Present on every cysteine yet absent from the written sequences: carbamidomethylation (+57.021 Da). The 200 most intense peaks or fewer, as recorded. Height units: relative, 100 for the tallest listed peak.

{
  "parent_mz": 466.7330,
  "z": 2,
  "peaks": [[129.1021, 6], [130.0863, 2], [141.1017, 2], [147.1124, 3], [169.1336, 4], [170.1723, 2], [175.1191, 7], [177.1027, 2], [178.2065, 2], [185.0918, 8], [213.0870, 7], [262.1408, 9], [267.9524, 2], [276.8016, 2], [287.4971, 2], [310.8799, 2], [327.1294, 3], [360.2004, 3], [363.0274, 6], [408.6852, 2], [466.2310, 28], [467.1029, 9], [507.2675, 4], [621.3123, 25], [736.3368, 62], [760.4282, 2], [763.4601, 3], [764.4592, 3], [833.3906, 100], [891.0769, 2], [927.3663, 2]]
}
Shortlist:
1) VPDNFNAR	near certain, 99%
Modified residues: none; Molecular formula: C40H61N13O13; Monoisotopic mass: 931.4512 Da; Explained intensity: 72%; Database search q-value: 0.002; Order taken from the database: N6-A7
Fragment assignments:
| m/z | ion |
|---|---|
| 169.1336 | a2 |
| 175.1191 | y1 |
| 185.0918 | internal PD-CO |
| 213.0870 | internal PD |
| 327.1294 | internal PDN |
| 360.2004 | y3 |
| 408.6852 | y7-NH3++ |
| 507.2675 | y4 |
| 621.3123 | y5 |
| 736.3368 | y6 |
| 833.3906 | y7 |

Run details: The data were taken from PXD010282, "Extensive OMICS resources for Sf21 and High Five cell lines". Species listed for the study: Spodoptera frugiperda and Trichoplusia ni. The protease used was trypsin. Peaks come from MaxQuant's processed lists, in which most multiply charged fragments are given as 1+.